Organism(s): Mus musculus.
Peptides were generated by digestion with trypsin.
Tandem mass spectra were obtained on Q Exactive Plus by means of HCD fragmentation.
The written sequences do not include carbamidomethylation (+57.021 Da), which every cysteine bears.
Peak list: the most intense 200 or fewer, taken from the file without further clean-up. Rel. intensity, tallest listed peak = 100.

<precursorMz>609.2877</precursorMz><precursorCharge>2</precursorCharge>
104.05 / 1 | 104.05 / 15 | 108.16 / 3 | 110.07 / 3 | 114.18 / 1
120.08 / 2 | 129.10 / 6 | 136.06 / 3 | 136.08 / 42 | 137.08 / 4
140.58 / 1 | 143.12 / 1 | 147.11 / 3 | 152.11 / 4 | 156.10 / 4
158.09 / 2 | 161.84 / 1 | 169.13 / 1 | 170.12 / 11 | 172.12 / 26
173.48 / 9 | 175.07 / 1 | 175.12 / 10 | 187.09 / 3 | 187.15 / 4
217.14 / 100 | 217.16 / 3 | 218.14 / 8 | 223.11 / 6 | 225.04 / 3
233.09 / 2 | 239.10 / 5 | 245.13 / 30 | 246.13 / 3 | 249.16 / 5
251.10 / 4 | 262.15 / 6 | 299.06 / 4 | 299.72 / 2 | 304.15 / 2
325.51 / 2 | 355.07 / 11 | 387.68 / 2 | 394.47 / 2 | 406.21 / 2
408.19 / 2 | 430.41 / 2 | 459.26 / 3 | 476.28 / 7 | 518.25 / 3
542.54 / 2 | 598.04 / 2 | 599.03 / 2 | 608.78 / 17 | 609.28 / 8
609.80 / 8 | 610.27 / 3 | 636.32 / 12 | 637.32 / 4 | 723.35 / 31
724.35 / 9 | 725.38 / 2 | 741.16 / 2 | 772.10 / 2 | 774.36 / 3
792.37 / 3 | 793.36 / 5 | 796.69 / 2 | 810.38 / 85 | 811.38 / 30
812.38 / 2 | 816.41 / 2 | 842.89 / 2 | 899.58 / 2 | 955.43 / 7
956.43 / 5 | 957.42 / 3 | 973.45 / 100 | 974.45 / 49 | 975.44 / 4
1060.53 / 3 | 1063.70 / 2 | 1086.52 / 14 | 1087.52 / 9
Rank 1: MLYSSCK[hydroxyisobutyryl]SR
Posterior probability: 90%
Modified residues: hydroxyisobutyrylation on K7; Molecular formula: C50H84N14O17S2; Error: +2.3 ppm; Protein match: Twinfilin-2 (Twf2, Q9Z0P5); Residues: 270-278; Taxon: Mus musculus
Assignments:
ion	m/z
immonium M	104.05
immonium Y	136.08
immonium Y isotope	137.08
y1-NH3	158.09
int(SS)	175.07
y1	175.12
a2	217.14
a2 isotope	218.14
int(YS-CO)	223.11
int(YS-H2O)	233.09
b2	245.13
b2 isotope	246.13
int(YS)	251.10
y2	262.15
b3	408.19
y3-NH3	459.26
y3	476.28
y4	636.32
y4 isotope	637.32
y5	723.35
y5 isotope	724.35
y6-H2O	792.37
y6	810.38
y6 isotope	811.38
y6 2nd isotope	812.38
y7-H2O	955.43
y7	973.45
y7 isotope	974.45
y8	1086.52
y8 isotope	1087.52